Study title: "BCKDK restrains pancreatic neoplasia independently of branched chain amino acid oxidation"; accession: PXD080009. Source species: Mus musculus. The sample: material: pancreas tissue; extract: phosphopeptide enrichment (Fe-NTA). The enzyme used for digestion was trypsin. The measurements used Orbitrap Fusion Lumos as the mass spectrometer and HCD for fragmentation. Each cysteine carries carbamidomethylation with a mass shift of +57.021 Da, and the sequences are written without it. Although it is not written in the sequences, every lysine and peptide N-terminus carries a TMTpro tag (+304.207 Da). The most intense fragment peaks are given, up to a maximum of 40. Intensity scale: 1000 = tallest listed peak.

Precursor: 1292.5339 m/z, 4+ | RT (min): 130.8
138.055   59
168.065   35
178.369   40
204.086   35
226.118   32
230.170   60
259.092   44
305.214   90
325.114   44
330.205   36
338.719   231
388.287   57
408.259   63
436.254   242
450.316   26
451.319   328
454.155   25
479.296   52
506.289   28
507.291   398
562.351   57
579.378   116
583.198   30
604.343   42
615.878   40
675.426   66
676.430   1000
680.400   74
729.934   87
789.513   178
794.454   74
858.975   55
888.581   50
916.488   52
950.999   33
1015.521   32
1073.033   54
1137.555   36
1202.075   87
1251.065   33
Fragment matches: y(1) (451.319), y(2) (579.378), y(3) (676.430), y(3) 2+ (338.719), y(4) (789.513), y(5) (888.581), b(1) (436.254), b(2) (507.291), b(3) (604.343), b(6) 2+ (615.878), b(7) 2+ (680.400), b(8) 2+ (729.934), b(9) 2+ (794.454), b(10) 2+ (858.975), b(11) 2+ (916.488), b(16) 2+ (1251.065), y(2)-NH3 (562.351), y(3)-NH3 2+ (330.205), b(12)-H3PO4 2+ (950.999), b(13)-H3PO4 2+ (1015.521), b(14)-H3PO4 2+ (1073.033), b(15)-H3PO4 2+ (1137.555), b(16)-H3PO4 2+ (1202.075), a(1) (408.259), a(2) (479.296), int. PQ (226.118), int. EE (259.092), tag ion (305.214)
Top candidate: MAPPPKEVEEDS[Phospho]EDEEMS[Phospho]EDEDDS[Phospho]S[Phospho]GEEEVVIPQK, probability 0.98
PTMs: phosphorylation on S12, phosphorylation on S18, phosphorylation on S24 and phosphorylation on S25 | Monoisotopic mass: 5166.1171 Da | Matched intensity: 88% | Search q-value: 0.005 | From protein: Nucleolin (Ncl, P09405) | Location: 17-51 | Measured neutral mass: 5166.106 Da